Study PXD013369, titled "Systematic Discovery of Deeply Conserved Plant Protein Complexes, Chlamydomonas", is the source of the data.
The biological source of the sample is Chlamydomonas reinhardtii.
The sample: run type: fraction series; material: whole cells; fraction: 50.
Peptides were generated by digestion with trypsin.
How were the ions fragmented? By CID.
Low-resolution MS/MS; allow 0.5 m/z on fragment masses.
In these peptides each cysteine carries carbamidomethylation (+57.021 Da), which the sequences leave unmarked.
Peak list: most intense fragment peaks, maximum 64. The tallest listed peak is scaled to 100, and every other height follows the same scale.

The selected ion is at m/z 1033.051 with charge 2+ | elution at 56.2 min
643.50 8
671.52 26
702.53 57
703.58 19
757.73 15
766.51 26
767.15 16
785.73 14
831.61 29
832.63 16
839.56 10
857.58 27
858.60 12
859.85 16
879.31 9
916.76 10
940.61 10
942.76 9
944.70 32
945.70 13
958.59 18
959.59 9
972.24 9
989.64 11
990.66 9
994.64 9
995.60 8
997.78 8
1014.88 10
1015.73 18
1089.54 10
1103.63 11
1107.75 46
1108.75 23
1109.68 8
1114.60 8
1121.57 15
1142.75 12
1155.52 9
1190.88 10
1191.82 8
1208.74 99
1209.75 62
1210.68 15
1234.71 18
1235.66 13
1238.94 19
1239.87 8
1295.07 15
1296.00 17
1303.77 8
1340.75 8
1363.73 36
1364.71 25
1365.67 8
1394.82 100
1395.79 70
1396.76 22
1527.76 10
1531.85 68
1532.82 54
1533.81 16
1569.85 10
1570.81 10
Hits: {"AYISVHWTYLEPFLVAR": "very strong"}
Chemical formula: C101H145N23O24 | Share of listed intensity explained: 72% | Backbone bonds with an ion: 9 of 16 | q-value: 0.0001 | Stretches of unproven order: Y2-I3, S4-V5, P12-R17
Peak annotations:
* 1394.82 = y11+
* 1208.74 = y10+
* 1395.79 = y11+ isotope
* 1531.85 = y12+
* 1209.75 = y10+ isotope
* 702.53 = y6+
* 1532.82 = y12+ isotope
* 1107.75 = y9+
* 1363.73 = b11+
* 944.70 = y8+
* 831.61 = y7+
* 857.58 = b7+
* 766.51 = y12++
* 671.52 = b6+
* 1364.71 = b11+ isotope
* 1108.75 = y9+ isotope
* 703.58 = y6+ isotope
* 1234.71 = b10+
* 958.59 = b8+
* 859.85 = y14++
* 832.63 = y7+ isotope
* 1121.57 = b9+
* 945.70 = y8+ isotope
* 1235.66 = b10+ isotope
* 858.60 = b7+ isotope
* 1103.63 = b9-H2O+
* 940.61 = b8-H2O+
* 839.56 = b7-H2O+
* 959.59 = b8+ isotope
* 643.50 = a6+
* 997.78 = y16++